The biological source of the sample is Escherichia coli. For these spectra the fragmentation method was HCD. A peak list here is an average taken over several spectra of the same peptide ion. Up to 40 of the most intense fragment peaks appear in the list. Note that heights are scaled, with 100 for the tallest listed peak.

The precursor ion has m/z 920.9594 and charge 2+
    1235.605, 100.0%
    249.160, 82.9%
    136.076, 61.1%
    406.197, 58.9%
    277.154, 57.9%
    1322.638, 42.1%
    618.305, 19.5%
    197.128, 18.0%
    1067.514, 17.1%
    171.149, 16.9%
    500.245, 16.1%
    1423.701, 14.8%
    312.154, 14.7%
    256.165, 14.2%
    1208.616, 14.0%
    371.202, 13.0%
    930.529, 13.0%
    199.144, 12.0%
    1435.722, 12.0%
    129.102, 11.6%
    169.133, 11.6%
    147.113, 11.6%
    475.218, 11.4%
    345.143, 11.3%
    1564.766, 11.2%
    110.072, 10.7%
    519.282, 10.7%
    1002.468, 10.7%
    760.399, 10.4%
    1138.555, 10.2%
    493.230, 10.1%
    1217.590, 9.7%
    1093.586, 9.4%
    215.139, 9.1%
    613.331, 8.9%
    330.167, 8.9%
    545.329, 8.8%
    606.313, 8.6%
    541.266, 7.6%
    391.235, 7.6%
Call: YIELSPAGSYFIEHSK (confident, 99%)
Elemental formula: C86H125N19O26
Intensity explained: 75%
Stretches of unproven order: Y1-I2, G8-Y10, H14-S15
Fragment ions:
147.113 → y1
371.202 → y3
500.245 → y4
613.331 → y5
760.399 → y6
1067.514 → y9
1138.555 → y10
1235.605 → y11
618.305 → y11 2+
1322.638 → y12
1435.722 → y13
1564.766 → y14
277.154 → b2
406.197 → b3
519.282 → b4
606.313 → b5
129.102 → y1-H2O
1217.590 → y11-H2O
249.160 → a2
312.154 → internal ELS-H2O
330.167 → internal ELS
110.072 → H immonium
136.076 → Y immonium